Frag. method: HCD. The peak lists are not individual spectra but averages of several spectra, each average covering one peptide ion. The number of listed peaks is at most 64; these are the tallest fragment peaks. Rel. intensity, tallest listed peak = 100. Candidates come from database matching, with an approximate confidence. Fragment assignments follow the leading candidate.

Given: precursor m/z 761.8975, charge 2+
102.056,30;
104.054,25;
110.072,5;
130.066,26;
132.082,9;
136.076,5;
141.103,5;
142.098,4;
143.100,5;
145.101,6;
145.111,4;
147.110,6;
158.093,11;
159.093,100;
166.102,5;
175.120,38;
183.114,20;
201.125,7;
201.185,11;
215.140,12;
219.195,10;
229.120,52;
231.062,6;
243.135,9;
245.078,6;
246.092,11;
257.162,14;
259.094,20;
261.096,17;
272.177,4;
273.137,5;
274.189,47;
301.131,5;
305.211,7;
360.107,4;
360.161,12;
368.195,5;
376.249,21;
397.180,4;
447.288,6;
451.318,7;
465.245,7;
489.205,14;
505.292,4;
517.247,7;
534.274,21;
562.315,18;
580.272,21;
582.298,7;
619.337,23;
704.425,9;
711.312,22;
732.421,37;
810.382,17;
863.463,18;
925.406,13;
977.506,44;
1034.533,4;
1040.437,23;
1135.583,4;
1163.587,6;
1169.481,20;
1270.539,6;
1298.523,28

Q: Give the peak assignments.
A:
ion	m/z
b_1+	376.25
b_2+	447.29
b_3+	562.32
b_4+	619.34
b_5+	732.42
b_6+	863.46
b_7+	977.51
b_8+	1163.59
y_2-H2O+	229.12
a_5+	704.43
a_8+	1135.58
imm(E)	102.06
imm(M)	104.05
imm(W)	159.09
whole tag	305.21

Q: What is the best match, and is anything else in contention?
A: [+304.2054]-AADGIMNWLEV
How sure: confident, 99%